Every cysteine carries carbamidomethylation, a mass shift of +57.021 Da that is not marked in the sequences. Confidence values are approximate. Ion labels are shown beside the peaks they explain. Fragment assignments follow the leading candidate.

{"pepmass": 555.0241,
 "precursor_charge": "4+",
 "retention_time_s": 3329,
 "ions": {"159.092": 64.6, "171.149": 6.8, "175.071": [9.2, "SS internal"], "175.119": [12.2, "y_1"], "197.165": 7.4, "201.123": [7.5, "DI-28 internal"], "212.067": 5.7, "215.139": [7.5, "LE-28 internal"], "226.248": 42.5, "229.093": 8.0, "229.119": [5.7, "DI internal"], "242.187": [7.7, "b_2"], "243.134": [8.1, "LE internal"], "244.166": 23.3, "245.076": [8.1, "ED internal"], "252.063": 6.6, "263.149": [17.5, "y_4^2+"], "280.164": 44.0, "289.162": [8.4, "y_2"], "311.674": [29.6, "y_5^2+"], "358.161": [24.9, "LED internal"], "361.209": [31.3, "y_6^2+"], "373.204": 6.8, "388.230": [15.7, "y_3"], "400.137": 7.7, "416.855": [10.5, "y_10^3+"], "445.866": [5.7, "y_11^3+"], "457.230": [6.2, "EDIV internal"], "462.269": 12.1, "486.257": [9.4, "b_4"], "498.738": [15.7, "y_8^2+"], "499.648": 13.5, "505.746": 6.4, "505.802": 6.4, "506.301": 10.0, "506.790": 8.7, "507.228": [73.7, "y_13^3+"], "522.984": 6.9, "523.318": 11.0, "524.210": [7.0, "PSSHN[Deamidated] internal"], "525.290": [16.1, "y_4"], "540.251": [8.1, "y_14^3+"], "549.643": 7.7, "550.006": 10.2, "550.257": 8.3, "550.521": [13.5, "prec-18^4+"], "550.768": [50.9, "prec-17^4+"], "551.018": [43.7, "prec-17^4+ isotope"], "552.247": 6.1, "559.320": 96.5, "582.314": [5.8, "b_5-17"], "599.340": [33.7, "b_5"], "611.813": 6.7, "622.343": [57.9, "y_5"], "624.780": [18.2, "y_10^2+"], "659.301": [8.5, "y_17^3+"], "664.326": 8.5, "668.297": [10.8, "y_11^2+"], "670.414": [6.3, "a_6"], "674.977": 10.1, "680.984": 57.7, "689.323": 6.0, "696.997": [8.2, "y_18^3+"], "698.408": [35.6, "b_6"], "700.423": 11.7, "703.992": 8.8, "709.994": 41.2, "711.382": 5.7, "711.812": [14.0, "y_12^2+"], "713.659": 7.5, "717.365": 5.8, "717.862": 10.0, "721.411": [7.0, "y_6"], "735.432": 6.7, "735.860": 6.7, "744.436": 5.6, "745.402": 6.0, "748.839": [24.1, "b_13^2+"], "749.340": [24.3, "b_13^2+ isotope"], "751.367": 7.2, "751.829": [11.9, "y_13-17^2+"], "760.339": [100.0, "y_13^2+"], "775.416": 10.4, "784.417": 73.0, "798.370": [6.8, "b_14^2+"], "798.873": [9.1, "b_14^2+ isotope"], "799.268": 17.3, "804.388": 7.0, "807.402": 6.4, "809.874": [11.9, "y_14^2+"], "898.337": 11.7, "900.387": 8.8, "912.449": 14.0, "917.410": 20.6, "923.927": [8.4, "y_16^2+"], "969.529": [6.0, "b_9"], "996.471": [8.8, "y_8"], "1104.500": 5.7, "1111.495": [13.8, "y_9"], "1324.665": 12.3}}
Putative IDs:
  KLEDIVPSSHN[Deamidated]CDVPHVNR (confidence 99%)
Modifications: deamidation on N11 | Molecular formula: C93H149N29O32S | Monoisotopic mass: 2216.0644 Da | Error: +1.3 ppm | Intensity explained: 52% | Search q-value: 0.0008 | Observed mass: 2216.067 Da | Residues whose order the peaks leave open: C12-D13

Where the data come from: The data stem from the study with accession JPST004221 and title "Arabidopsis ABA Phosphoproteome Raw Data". Biological source: Arabidopsis thaliana. The digestion used trypsin. Acquisition details: instrument Q Exactive, fragmentation HCD.